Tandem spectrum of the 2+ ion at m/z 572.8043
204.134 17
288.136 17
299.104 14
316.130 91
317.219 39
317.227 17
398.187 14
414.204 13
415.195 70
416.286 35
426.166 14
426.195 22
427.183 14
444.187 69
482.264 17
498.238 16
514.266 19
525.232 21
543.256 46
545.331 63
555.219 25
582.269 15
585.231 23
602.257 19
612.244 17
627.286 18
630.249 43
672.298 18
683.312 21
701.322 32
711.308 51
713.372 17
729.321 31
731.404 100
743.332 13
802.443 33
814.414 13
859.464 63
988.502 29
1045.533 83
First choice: VGEGAWEVLGK (confidence 0.75); VGEGAWEVIGK (confidence 0.20)
Observed mass: 1143.594 Da
Assignments (best match): 731.40 (y(6)) | 316.13 (internal WE) | 1045.53 (y(10)) | 415.20 (internal WEV) | 444.19 (internal EGAW) | 545.33 (y(5)) | 859.46 (y(8)) | 711.31 (b(7)-H2O) | 317.22 (y(3)) | 416.29 (y(4)) | 802.44 (y(7)) | 701.32 (a(7)) | 729.32 (b(7)) | 988.50 (y(9)) | 514.27 (y(10)-H2O^2) | 204.13 (y(2)) | 288.14 (internal WE-CO) | 582.27 (b(6)-H2O) | 414.20 (b(5))

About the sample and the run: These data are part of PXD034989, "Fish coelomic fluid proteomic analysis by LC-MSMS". Enzyme used for proteolysis: trypsin. Instrument used: timsTOF Pro.